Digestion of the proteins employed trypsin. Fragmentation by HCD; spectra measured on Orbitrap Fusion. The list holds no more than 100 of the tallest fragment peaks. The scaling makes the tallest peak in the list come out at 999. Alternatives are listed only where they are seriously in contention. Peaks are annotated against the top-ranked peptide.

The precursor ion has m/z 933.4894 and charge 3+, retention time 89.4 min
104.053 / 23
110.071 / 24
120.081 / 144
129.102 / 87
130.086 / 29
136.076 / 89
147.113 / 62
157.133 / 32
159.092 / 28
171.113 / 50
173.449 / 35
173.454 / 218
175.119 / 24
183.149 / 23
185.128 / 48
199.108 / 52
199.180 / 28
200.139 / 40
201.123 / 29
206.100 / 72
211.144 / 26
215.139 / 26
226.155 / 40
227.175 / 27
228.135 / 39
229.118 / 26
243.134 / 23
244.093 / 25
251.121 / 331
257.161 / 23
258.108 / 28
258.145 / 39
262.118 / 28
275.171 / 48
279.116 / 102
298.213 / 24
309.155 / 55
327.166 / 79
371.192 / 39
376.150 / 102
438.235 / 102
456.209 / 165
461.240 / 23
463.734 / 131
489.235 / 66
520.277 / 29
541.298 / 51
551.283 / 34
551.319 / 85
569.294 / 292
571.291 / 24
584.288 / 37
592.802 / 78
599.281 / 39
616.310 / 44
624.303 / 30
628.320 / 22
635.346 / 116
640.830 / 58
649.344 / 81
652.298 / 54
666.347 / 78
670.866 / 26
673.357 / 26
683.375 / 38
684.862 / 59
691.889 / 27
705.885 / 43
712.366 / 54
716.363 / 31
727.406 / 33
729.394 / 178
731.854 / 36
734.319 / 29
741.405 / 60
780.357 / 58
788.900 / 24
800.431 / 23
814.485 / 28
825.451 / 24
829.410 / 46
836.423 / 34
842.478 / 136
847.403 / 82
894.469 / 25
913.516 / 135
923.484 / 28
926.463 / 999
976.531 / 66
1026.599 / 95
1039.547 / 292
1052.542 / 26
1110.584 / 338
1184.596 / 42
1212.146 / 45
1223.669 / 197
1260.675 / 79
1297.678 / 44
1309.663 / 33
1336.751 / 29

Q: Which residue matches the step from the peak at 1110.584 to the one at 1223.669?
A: Measured gap 113.085 versus residue mass 113.084: a match to leucine or isoleucine (L/I).

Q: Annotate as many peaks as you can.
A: y1 +K (147.113), y2 +Q (275.171), y3 +Y (438.235), y4 +L (551.319), y5 +D (666.347), y6 +Y (829.410), y7 +P (926.463), y7²⁺ (463.734), y8 +L (1039.547), y8²⁺ (520.277), y9 +A (1110.584), y10 +L (1223.669), y11 +I (1336.751), y16²⁺ (976.531), y20²⁺ (1212.146), y21²⁺ +P (1260.675), b2 +MF (279.116), b6 (734.319), b7 +L (847.403), b12²⁺ (731.854), y1-H2O (129.102), y1-NH3 (130.086), y2-H2O (257.161), y2-NH3 (258.145), b14-NH3²⁺ (836.423), a2 (251.121), internal-LA-CO (157.133), internal-PT-CO (171.113), internal-LP-CO (183.149), internal-LA (185.128), internal-PT (199.108), internal-IL-CO (199.180), internal-NI-CO (200.139), internal-DL-CO (201.123), internal-LP (211.144), internal-EL-CO (215.139), internal-PK (226.155), internal-IL (227.175), internal-NI (228.135), internal-DL (229.118), internal-EL (243.134), internal-QE (258.108), internal-FN (262.118), internal-ILA (298.213), internal-PTQ-H2O (309.155), internal-PTQ (327.166), internal-QEL (371.192), internal-PYD (376.150), internal-PTQE (456.209), internal-LPYD (489.235), internal-PTQEL (569.294), internal-PKEFN (616.310), internal-PYDLY (652.298), internal-PKEFNI (729.394), internal-PYDLYQ (780.357), Imm-M (104.053), Imm-F (120.081), Imm-Y (136.076)

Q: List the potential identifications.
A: MFPTQELPKEFNILALPYDLYQK
ID confidence: 0.99
Other contenders: none found

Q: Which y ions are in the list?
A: y1, y2, y3, y4, y5, y6, y7, y8, y9, y10, y11, y16, y20 and y21.